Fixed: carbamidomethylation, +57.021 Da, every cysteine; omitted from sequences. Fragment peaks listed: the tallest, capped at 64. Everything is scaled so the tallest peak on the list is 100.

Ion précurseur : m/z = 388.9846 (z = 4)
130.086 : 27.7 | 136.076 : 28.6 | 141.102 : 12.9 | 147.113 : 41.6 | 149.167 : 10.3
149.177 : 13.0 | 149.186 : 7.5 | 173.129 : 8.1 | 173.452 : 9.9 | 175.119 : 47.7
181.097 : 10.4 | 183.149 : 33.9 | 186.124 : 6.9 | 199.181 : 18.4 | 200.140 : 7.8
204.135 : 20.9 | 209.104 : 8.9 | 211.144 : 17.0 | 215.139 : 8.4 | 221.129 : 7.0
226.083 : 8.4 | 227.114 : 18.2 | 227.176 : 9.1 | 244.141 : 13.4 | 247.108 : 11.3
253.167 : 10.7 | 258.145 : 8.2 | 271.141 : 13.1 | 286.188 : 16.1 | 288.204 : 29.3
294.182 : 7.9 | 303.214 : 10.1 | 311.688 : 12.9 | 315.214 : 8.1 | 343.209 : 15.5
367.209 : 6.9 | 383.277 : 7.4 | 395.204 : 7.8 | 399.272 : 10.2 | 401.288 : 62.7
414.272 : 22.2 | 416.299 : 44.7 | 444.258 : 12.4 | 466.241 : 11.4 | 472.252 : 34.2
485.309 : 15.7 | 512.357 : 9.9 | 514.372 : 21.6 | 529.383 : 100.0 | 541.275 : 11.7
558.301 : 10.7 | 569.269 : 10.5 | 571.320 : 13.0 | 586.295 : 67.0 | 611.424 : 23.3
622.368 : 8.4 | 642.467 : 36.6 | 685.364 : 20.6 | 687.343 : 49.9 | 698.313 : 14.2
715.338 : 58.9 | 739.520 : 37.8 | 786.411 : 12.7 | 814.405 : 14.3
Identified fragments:
529.383 → y4
416.299 → y3
147.113 → y1
739.520 → y6
642.467 → y5
472.252 → int(SRVE)
130.086 → y1-NH3
685.364 → b6
286.188 → y2-NH3
343.209 → b3
814.405 → b7
571.320 → b5
786.411 → a7
399.272 → y3-NH3
303.214 → y2
512.357 → y4-NH3
315.214 → a3
200.140 → y3-NH3^2
383.277 → int(IIR)
Sequence: VSRVENEPIIIRK
Posterior probability: 0.99
Modifications: none
Molecular formula: C68H121N21O20
Precursor error: -0.2 ppm
Bond coverage: 9 of 12
From protein: phosphoenolpyruvate--glycerone phosphotransferase (dhaK, D5RCT7)
Location: 27-39
Order not fixed by the main ion series: V1-R3, V4-E5

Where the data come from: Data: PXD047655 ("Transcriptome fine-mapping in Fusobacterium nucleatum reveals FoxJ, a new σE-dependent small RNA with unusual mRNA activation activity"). The sample under study is from Fusobacterium nucleatum subsp. nucleatum ATCC 23726. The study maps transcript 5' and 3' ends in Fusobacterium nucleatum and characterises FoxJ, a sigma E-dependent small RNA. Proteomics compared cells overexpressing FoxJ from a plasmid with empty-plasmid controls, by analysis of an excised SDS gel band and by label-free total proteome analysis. Conditions of this sample: strain: ATCC 23726; material: cells; genome: NZ_CP028109.1. Protein cleavage by trypsin. How were the spectra acquired? On Orbitrap Fusion, using HCD.